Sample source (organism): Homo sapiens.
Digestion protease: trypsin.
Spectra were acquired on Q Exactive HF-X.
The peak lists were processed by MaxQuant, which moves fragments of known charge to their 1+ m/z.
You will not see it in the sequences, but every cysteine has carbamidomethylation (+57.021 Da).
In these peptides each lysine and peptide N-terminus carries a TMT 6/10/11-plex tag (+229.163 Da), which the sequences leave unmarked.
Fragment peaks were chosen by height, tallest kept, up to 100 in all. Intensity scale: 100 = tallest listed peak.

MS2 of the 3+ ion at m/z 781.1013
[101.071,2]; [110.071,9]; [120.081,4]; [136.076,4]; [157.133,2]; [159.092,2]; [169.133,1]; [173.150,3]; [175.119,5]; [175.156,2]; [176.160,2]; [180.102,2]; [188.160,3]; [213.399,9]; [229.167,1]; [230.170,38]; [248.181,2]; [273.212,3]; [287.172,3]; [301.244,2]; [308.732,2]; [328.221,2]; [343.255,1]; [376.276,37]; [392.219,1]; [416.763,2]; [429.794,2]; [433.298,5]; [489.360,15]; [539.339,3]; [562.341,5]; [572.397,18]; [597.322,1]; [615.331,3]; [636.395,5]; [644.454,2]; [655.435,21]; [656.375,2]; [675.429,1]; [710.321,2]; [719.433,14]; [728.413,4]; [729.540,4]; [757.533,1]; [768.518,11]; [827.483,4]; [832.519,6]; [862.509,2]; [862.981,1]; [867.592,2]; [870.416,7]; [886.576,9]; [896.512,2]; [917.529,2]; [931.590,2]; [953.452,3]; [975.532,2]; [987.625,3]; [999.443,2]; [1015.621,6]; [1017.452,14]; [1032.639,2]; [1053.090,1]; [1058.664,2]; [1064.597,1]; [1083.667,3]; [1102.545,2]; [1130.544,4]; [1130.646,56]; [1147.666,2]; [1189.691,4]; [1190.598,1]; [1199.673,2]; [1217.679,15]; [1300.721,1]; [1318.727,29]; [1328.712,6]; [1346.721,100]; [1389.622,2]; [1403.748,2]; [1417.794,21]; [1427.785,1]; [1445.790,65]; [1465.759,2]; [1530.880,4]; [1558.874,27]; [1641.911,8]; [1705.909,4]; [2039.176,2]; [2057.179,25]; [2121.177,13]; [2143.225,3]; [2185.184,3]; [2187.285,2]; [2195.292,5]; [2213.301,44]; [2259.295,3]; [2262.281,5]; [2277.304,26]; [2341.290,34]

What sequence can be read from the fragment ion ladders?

Precursor (3+) at m/z 781.1013: neutral mass 2340.282 Da.

y series, read from the C-terminus, starting from water plus a proton (19.018):
y1 376.276: +357.258 = K(+229.16)
y2 489.360: +113.084 = L/I
y3 636.395: +147.035 = M(+15.99)
y5 896.512: +260.117 = possibly L/I + M(+15.99), or P + Y
Subtract the last y ion from the whole peptide (MH+): 1444.78 = an unassigned stretch

b fragments, read from the N-terminus, starting with one proton (1.007):
b2 644.454: +643.447 = possibly G + K(+229.16), after taking off the terminal +229.16
b3 757.533: +113.079 = L/I
b4 886.576: +129.043 = E
b5 1015.621: +129.045 = E
b6 1130.646: +115.025 = D
b7 1217.679: +87.033 = S
b8 1346.721: +129.042 = E
b9 1445.790: +99.069 = V
b10 1558.874: +113.084 = L/I
b11 1705.909: +147.035 = M(+15.99)
Taking water and the last b ion from MH+ leaves 617.37 = an unassigned stretch

Combined: (643.447 Da)LEEDSEVLM(+15.99)M(+15.99)LK. These steps give only the mass of each gap. Leu and Ile weigh the same, so both are written L.

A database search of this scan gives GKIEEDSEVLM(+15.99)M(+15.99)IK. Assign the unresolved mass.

643.447 Da is (+229.16)-GK(+229.16), whose residues add up to 643.442.
Its calculated mass is 2340.289 Da, and the precursor gives 2340.282.

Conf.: 99%
Interpreted peaks:
ion	m/z
cleaved tag	230.170
y_1	376.276
y_4^2	392.219
y_2	489.360
y_3-64	572.397
y_8-18^2	597.322
y_3	636.395
b_2	644.454
y_4-64	719.433
a_3	729.540
b_3	757.533
y_5-64	832.519
b_4	886.576
y_5	896.512
y_6-64	931.590
a_5	987.625
b_5	1015.621
b_6	1130.646
y_8-64	1147.666
a_7	1189.691
b_7-18	1199.673
b_7	1217.679
a_8	1318.727
b_8-18	1328.712
b_8	1346.721
a_9	1417.794
b_9-18	1427.785
b_9	1445.790
a_10	1530.880
b_10	1558.874
b_11-64	1641.911
b_11	1705.909
p	2341.290